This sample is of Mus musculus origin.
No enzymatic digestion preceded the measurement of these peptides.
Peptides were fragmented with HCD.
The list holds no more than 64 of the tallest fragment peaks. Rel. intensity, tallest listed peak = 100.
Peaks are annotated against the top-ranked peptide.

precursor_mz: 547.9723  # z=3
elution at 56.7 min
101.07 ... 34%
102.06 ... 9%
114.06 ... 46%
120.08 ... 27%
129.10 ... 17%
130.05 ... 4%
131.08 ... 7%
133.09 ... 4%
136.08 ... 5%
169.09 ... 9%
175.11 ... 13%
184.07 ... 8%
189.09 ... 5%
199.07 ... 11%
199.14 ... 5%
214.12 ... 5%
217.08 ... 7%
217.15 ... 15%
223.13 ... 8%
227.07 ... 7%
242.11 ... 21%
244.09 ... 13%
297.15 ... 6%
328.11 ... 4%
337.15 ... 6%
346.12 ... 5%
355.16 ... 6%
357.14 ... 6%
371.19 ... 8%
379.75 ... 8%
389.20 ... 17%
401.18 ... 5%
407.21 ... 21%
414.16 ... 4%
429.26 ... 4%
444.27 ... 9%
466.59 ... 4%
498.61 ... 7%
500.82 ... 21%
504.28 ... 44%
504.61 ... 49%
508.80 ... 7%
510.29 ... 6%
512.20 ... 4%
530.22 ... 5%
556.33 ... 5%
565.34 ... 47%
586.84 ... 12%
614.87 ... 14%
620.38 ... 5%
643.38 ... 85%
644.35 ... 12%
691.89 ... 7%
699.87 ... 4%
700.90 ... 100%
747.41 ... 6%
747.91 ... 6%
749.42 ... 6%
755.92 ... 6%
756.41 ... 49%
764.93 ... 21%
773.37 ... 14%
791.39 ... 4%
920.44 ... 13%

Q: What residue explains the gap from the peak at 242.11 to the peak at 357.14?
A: Measured gap 115.03 versus residue mass 115.03: a match to aspartate (D).

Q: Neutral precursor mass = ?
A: 1640.895 Da, found by subtracting 1.00728 from the m/z and multiplying the difference by 3.

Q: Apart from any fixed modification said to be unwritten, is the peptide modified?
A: Yes. Reportable: acetylation on the N-terminus.

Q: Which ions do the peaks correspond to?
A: 379.75 y6²⁺ | 444.27 y7²⁺ +E | 500.82 y8²⁺ +L | 565.34 y9²⁺ +E | 614.87 y10²⁺ +V | 643.38 y11²⁺ +G | 429.26 y11³⁺ | 700.90 y12²⁺ +D | 764.93 y13²⁺ +Q | 510.29 y13³⁺ | 114.06 b1 +[Acetyl]-A | 242.11 b2 +Q | 357.14 b3 +D | 414.16 b4 +G | 556.33 y9-H2O²⁺ | 691.89 y12-H2O²⁺ | 755.92 y13-H2O²⁺ | 756.41 y13-NH3²⁺ | 214.12 a2 | 244.09 internal QD | 101.07 imm. Q | 102.06 imm. E

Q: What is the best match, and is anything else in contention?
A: [Acetyl]-AQDGVELEKSVRRL - high, 99%